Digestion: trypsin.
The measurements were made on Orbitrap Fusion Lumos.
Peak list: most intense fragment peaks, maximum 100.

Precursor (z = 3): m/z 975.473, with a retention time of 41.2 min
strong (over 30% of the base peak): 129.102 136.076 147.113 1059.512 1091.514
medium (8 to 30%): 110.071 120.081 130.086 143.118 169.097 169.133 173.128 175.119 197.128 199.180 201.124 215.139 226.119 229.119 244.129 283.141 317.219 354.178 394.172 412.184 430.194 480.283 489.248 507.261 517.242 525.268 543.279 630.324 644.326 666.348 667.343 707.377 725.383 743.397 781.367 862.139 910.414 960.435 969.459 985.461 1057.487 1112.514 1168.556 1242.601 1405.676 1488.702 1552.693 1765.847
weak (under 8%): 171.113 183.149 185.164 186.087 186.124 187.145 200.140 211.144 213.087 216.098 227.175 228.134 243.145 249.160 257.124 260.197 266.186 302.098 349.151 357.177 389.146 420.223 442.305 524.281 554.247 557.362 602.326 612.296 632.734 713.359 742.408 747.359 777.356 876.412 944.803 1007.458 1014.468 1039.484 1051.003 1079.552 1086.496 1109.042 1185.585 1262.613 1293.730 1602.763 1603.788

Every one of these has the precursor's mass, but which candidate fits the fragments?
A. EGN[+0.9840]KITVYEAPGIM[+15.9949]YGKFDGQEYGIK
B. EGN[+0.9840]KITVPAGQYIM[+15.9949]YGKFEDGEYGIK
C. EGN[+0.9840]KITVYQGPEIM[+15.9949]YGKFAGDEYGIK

B, peptide EGN[+0.9840]KITVPAGQYIM[+15.9949]YGKFEDGEYGIK. The counts of b and y ions that match are 10 for A, 20 for B and 11 for C.

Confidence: 0.95
Peak labels: 147.113 -> y1, 260.197 -> y2, 317.219 -> y3, 480.283 -> y4, 666.348 -> y6, 781.367 -> y7, 910.414 -> y8, 1057.487 -> y9, 1185.585 -> y10, 1242.601 -> y11, 1405.676 -> y12, 1552.693 -> y13, 1007.458 -> y17²⁺, 1091.514 -> y19²⁺, 302.098 -> b3, 430.194 -> b4, 543.279 -> b5, 644.326 -> b6, 743.397 -> b7, 630.324 -> b12²⁺, 129.102 -> y1-H2O, 130.086 -> y1-NH3, 1039.484 -> y9-H2O, 1168.556 -> y10-NH3, 1488.702 -> y13-CH4SO, 1059.512 -> y19-CH4SO²⁺, 412.184 -> b4-H2O, 525.268 -> b5-H2O, 725.383 -> b7-H2O, 1079.552 -> b11-NH3, 969.459 -> precursor-H2O³⁺, 226.119 -> internal PAG, 257.124 -> internal AGQ, 349.151 -> internal GQY, 354.178 -> internal PAGQ, 442.305 -> internal KITV, 517.242 -> internal PAGQY, 120.081 -> Imm-F, 136.076 -> Imm-Y